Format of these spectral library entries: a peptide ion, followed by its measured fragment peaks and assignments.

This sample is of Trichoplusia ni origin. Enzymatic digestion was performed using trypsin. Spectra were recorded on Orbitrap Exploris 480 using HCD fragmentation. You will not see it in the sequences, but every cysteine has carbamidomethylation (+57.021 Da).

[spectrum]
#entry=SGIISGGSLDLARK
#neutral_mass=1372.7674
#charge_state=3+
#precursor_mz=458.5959
m/z	Abund	annotation
120.081	5430
129.102	1165	y(1)-H2O
130.086	622	y(1)-NH3
133.043	665
136.075	417
143.118	1186	int(GI-CO)
145.061	3496	b(2)
147.113	1248	y(1)
157.061	289
171.113	414	int(GI)
173.128	2722	int(IS-CO)
183.113	311	int(IS-H2O)
184.072	410	int(SGG-H2O)
199.180	1688	int(II-CO)
201.123	2013	int(IS)
202.082	1547	int(SGG)
213.087	269
213.123	515
227.175	770	int(II)
229.118	341	int(LD)
230.150	638	a(3)
231.097	340
233.164	4021
233.178	276
240.134	667	b(3)-H2O
244.093	394
244.171	247	y(4)(2+)
246.156	336
246.181	321
251.103	386
258.145	4414	b(3)
260.197	457
261.119	444
261.158	738
269.161	436
271.103	1564
286.140	526
287.172	323
289.114	1343	int(SGGS)
297.155	278
303.214	552	y(2)
315.167	322	int(ISGG)
320.125	665
324.102	256
345.176	257
356.193	387
358.226	707	y(6)(2+)
359.239	468
371.228	332	b(4)
373.171	323	int(GSLD)
374.203	439
374.250	1658	y(3)
384.188	825
392.737	259	y(7)-H2O(2+)
401.743	776	y(7)(2+)
402.198	415
406.211	1001
411.133	1260
419.192	354
421.248	344	y(8)-H2O(2+)
430.254	2155	y(8)(2+)
430.301	397
446.224	275
450.260	381
456.257	289	int(DLAR)
474.266	907
487.335	4006	y(4)
493.274	1063	y(10)-H2O(2+)
499.215	343
502.280	10000	y(10)(2+)
517.225	367
545.330	1294
549.819	583	y(11)-H2O(2+)
558.822	3257	y(11)(2+)
569.276	762
584.351	388	y(5)-H2O
585.338	428	y(5)-NH3
587.349	374
602.361	7935	y(5)
638.300	257
656.307	5332
656.374	316
658.415	401
674.386	262
715.446	2979	y(6)
731.400	294
770.418	310
785.367	717
788.427	800
802.478	1735	y(7)
803.377	2515
857.449	534
859.499	1609	y(8)
875.459	1064
898.512	275	y(9)-H2O
916.520	5166	y(9)
985.538	468	y(10)-H2O
1003.552	7598	y(10)
1013.544	305
1116.641	377	y(11)
ID confidence: 99%

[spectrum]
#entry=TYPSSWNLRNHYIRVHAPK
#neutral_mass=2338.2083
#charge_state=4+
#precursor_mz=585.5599
m/z	Abund	annotation
120.081	519
129.102	1173	y(1)-H2O
130.086	376	y(1)-NH3
136.076	2365	imm. Y
147.113	1074	y(1)
157.097	826
167.081	217
174.091	220
185.092	657
192.102	755
193.097	374
207.112	574
226.155	967	y(2)-H2O
235.108	292
237.123	10000	a(2)
244.165	3430	y(2)
254.114	225	int(PSS-H2O)
265.118	948	b(2)
272.124	183	int(PSS)
276.135	359
315.203	618	y(3)
326.170	236
343.204	195
344.195	269
460.229	320
519.530	1373	y(17)(4+)
519.783	1259	y(17)(4+) iso1
532.774	344
546.771	195
566.305	699
566.506	263
566.707	218
578.644	371
582.300	186
587.640	540
601.995	333	y(14)(3+)
609.990	180
611.319	396
614.808	226
618.319	228
618.566	799
618.819	403
631.014	567	y(15)(3+)
631.347	867	y(15)(3+) iso1
642.813	284
643.062	620
643.313	437
643.670	227
646.590	257
646.838	275
650.011	271
654.016	186
654.354	457
660.023	1724	y(16)(3+)
675.606	458
686.370	447
686.701	963
692.373	3730	y(17)(3+)
692.708	6470	y(17)(3+) iso1
715.042	193
762.896	309
764.915	318
809.957	295
820.520	193	y(7)
824.434	329
824.938	393
832.433	282
832.935	396
853.146	201
853.955	362
859.453	216
866.961	199
867.463	293
867.956	395
868.454	715
872.446	240
872.956	335
873.459	450
880.957	1039
881.462	1321
893.970	272
894.478	365
902.481	1735
907.970	283
916.476	1825
916.977	2876
920.440	237
925.480	329
925.986	413
937.479	480
938.009	320
946.012	1005	y(15)(2+)
974.017	340
975.011	370
980.525	203	y(16)-H2O(2+)
981.026	480	y(16)-NH3(2+)
983.580	221	y(8)
989.530	1472	y(16)(2+)
990.032	2532	y(16)(2+) iso1
995.023	220
ID confidence: 99%

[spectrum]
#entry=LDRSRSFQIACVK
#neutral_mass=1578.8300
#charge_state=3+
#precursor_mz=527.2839
m/z	Abund	annotation
120.081	973	imm. F
129.102	4659	y(1)-H2O
130.086	4033	y(1)-NH3
133.043	2727	imm. C(cam)
143.118	354
147.113	4542	y(1)
147.120	221
169.133	171
183.112	158
197.128	284
207.112	200
212.103	154
232.075	212	int(AC)
232.111	360	int(CV-CO)
243.098	201
246.181	937	y(2)
260.105	175	int(CV)
314.680	404	b(5)(2+)
321.511	544
330.842	293
344.197	154
358.195	280	b(6)(2+)
359.204	201
392.215	150
406.211	514	y(3)
409.221	522
423.215	157	b(7)-NH3(2+)
431.730	406	b(7)(2+)
440.245	151
442.247	952
451.246	1806	y(11)(3+)
473.762	250
477.249	1173	y(4)
481.762	397
483.915	200
487.247	571	b(8)-NH3(2+)
489.587	255	y(12)(3+)
490.945	185
495.759	3752	b(8)(2+)
496.946	533
501.276	182
508.274	266
513.614	204
517.276	161
521.279	540	parent-H2O(3+)
521.942	467
523.270	169
531.785	193
538.303	1701
539.782	320
543.787	271	b(9)-NH3(2+)
551.810	267
552.301	3511	b(9)(2+)
553.779	566
573.823	2002
579.307	302	b(10)-NH3(2+)
579.818	268
585.362	224
587.820	8484	b(10)(2+)
589.316	300	y(10)-H2O(2+)
590.333	752	y(5)
596.332	1020
598.316	239	y(10)(2+)
601.342	156
603.809	199
609.341	441
622.330	5307
635.300	235
637.334	193
645.837	409
647.334	352
653.838	5551
653.908	285
655.350	169
657.866	319
658.370	463
659.327	435	b(11)-NH3(2+)
667.345	209
667.836	10000	b(11)(2+)
671.863	274
672.373	344
676.843	264
682.857	237
698.356	265	b(6)-NH3
701.362	349	y(6)-NH3
703.372	4644
717.368	1517	b(12)(2+)
725.367	1099	y(12)-NH3(2+)
725.877	1871
770.442	240
786.434	160
845.424	601	b(7)-NH3
857.481	217
860.402	197
883.490	324
939.504	180
973.485	778	b(8)-NH3
1157.608	453	b(10)-NH3
1174.632	152	b(10)
1243.659	155
ID confidence: 99%

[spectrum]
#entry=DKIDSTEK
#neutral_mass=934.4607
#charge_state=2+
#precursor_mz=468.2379
m/z	Abund	annotation
128.082	232
129.066	831
129.102	10000	y(1)-H2O
130.086	1622	y(1)-NH3
136.076	195
139.087	166
140.071	161
146.092	206
147.113	2484	y(1)
167.081	183
184.108	707
185.093	177
195.077	371
198.124	266
199.108	166
209.092	1570
211.119	233
212.103	226
213.087	179
223.072	174
226.118	3118	b(2)-H2O
227.103	397	b(2)-NH3
229.118	221	int(ID)
239.115	359
240.098	699
240.135	347
244.129	1847	b(2)
257.124	218
258.144	724	y(2)-H2O
268.093	179
270.182	215
276.155	782	y(2)
286.103	178
286.188	376
322.152	371	b(6)-NH3(2+)
323.136	250
324.119	157
329.218	166	a(3)
339.201	520	b(3)-H2O
340.162	530
341.145	213
357.188	415
357.214	674	b(3)
377.204	502	y(3)
399.187	213
402.211	659	y(7)-NH3(2+)
407.242	252
410.724	1543	y(7)(2+)
415.148	302
415.715	605
433.156	236	int(DSTE)
435.750	200
446.587	687
446.924	310
449.904	251
450.228	278
450.720	169
451.195	174
451.227	463
455.908	366
456.570	166
459.231	690	parent-H2O(2+)
459.724	571	parent-NH3(2+)
461.273	231
464.235	2050	y(4)
472.242	371	b(4)
485.250	175
486.915	162
487.241	205
492.265	159
492.589	229
492.919	348
493.586	191
517.349	163
530.273	157
546.244	167
547.298	170
547.805	177
555.809	659
561.253	341	y(5)-H2O
562.237	168	y(5)-NH3
563.791	426
579.261	3953	y(5)
590.814	216
599.325	678
618.832	272
619.330	459
619.823	288
627.838	1321
645.408	259
660.325	174	b(6)
674.335	579	y(6)-H2O
683.353	579
691.871	225
692.346	6626	y(6)
738.869	167
739.375	267
747.389	163
782.467	264
789.369	217	b(7)
ID confidence: 99%